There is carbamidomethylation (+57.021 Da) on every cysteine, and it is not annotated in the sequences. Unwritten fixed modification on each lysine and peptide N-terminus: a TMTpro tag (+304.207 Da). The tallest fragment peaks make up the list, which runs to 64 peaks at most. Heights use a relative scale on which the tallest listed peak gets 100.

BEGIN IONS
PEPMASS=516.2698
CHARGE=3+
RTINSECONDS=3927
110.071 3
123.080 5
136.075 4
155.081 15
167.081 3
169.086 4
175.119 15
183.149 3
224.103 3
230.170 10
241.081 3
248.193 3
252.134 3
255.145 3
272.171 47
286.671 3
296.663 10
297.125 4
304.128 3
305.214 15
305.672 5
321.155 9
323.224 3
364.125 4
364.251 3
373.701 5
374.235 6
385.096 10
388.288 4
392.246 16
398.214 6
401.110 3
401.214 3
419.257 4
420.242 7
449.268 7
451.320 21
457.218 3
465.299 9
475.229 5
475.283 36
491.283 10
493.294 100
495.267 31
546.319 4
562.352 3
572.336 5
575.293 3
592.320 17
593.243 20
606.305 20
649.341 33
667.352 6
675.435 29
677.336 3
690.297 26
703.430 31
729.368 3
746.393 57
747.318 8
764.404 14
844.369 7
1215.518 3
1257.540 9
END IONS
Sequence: STPLPGPPGS[Phospho]PR, firm
Formula: C59[13C]7H109N16[15N]2O22P; Precursor error: -0.1 ppm; Share of listed intensity explained: 72%; Organism: Mus musculus; Measured neutral mass: 1545.788 Da; Stretches of unproven order: P3-L4, P8-S10
Annotation:
m/z 155.081: int PG
m/z 175.119: y1
m/z 252.134: int PGP
m/z 255.145: y2-NH3
m/z 272.171: y2
m/z 296.663: y6-H3PO4++
m/z 297.125: y5++
m/z 305.214: tag ion
m/z 364.251: a1
m/z 373.701: y8-H3PO4++
m/z 392.246: b1
m/z 398.214: y4-H3PO4
m/z 465.299: a2
m/z 475.283: b2-H2O
m/z 493.294: b2
m/z 495.267: y5-H3PO4
m/z 562.352: a3
m/z 572.336: b3-H2O
m/z 592.320: y6-H3PO4
m/z 593.243: y5
m/z 649.341: y7-H3PO4
m/z 675.435: a4
m/z 690.297: y6
m/z 703.430: b4
m/z 746.393: y8-H3PO4
m/z 747.318: y7
m/z 844.369: y8

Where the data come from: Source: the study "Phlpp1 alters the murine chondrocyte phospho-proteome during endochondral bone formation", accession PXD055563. Species of origin: Mus musculus. The study asks whether the phosphatases Phlpp1 and Phlpp2 regulate endochondral ossification and how their loss changes chondrocyte signaling. Chondrocytes from wild type, Phlpp1-/-, Phlpp2-/- and Phlpp1/2 double knockout mice were profiled by TMTpro-multiplexed total and phospho-proteomics, alongside transcriptomics. The sample: material: chondrocytes; extract: phosphopeptide enriched (Fe-NTA); fraction: 09. Digestion protease: trypsin. Instrument = Orbitrap Fusion Lumos.